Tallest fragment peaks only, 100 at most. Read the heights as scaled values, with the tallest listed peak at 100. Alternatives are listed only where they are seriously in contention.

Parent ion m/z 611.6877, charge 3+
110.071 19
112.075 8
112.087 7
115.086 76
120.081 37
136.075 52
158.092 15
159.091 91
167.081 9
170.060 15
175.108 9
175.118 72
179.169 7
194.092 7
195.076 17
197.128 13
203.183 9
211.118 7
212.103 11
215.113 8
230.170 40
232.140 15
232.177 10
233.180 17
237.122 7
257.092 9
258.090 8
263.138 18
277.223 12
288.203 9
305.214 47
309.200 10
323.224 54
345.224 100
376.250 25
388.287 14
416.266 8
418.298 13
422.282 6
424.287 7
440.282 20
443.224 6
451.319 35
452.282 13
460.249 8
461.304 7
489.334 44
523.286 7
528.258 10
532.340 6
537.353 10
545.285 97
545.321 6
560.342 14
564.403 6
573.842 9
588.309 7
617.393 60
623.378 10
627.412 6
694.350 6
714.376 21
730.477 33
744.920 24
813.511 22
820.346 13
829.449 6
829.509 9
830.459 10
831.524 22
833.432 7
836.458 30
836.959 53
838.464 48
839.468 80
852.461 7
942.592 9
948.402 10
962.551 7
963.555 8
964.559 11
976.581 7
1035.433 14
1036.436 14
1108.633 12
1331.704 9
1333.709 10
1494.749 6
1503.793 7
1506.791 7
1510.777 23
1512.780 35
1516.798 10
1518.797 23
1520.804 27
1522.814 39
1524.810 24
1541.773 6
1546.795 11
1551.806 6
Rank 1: [+304.2071]-FFDK[+304.2071]VQDLGR (firm)
Calculated monoisotopic mass: 1832.0442 Da
Cleavages seen: 8 of 9
Measured neutral mass: 1832.041 Da
Annotated peaks: 112.09 is imm(R-NH3); 120.08 is imm(F); 158.09 is y1-NH3; 175.12 is y1; 215.11 is y2-NH3; 232.14 is y2; 305.21 is intact tag; 345.22 is y3; 424.29 is a1; 443.22 is y4-NH3; 452.28 is b1; 460.25 is y4; 560.34 is y7++; 573.84 is b4++; 588.31 is y5; 623.38 is b5++; 714.38 is b3; 744.92 is b7++

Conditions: The sample was sourced from Homo sapiens. Enzyme: trypsin. Measured on Orbitrap Exploris 480 (HCD).